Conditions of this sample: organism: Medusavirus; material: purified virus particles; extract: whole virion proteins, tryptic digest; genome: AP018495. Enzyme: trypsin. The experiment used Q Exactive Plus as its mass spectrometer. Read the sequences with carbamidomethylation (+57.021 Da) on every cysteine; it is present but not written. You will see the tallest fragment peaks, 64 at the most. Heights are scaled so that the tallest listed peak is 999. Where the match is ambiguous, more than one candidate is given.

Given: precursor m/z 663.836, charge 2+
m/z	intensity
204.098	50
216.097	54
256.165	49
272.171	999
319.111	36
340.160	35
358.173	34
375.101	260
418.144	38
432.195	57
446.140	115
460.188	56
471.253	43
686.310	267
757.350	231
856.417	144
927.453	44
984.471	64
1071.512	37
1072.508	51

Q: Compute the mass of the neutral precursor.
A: With 1.00728 as the proton mass, (m/z − 1.00728) × 2 = 1325.657 Da.

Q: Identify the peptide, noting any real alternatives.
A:
1) AALSGAVAPSDDPR, very strong

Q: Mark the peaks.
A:
mz,ion
272.171,y(2)
686.310,y(6)
757.350,y(7)
856.417,y(8)
984.471,y(10)
216.097,int SGA
256.165,b(3)
927.453,y(9)
471.253,b(6)
1071.512,y(11)

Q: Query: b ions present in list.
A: b3 and b6.

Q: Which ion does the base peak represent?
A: m/z 272.171: y(2), the last 2 residues (PR), charge 1+.

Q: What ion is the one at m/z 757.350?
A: The identity of the m/z 757.350 peak is y(7): the last 7 residues (APSDDPR), charge 1+.

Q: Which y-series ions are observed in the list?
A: y2, y6, y7, y8, y9, y10 and y11.